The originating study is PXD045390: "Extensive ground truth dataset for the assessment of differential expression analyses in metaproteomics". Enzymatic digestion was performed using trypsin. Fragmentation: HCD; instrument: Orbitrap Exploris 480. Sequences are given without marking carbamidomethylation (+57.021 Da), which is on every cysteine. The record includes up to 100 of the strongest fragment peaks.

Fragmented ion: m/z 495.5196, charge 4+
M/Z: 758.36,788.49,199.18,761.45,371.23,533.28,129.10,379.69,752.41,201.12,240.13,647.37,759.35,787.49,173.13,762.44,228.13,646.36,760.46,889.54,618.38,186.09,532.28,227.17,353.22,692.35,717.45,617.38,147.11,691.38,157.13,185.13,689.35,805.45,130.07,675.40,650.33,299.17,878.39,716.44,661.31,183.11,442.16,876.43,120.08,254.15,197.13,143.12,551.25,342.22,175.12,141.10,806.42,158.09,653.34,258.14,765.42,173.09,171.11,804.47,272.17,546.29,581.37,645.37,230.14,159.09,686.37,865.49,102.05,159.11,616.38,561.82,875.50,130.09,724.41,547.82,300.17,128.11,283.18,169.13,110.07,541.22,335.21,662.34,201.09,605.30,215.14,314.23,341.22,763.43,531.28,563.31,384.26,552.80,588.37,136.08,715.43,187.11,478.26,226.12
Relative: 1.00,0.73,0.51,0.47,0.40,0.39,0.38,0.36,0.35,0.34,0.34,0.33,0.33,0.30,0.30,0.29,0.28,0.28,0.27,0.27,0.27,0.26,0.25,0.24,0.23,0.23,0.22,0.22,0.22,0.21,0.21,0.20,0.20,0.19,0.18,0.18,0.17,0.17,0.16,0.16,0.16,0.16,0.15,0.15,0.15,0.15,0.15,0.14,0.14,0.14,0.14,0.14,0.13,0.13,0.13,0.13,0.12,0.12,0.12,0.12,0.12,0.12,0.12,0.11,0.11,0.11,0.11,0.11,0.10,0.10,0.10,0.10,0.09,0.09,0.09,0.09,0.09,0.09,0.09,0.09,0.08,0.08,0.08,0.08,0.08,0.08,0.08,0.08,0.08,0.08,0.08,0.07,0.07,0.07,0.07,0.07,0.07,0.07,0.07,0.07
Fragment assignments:
147.11,y1 +K
159.11,y3++ +VA
546.29,y5 +ND
661.31,y6 +D
758.36,y7 +P
379.69,y7++
258.14,b2 +EK
371.23,b3 +L
561.82,b10++
129.10,y1-H2O
130.09,y1-NH3
201.12,y2-NH3
240.13,b2-H2O
353.22,b3-H2O
254.15,b5-H2O++
552.80,b10-H2O++
102.05,a1
283.18,internal PGK
442.16,internal PDND
541.22,internal PDNDV
653.34,internal PGKPSW
159.09,imm(W)
Candidate peptides:
  EKLPGKPSWVVPDNDVAK (90%)
Mass error: -1.6 ppm
Measured neutral mass: 1978.049 Da
Order not fixed by the main ion series: E1-K2, P4-V10, N14-D15, V16-A17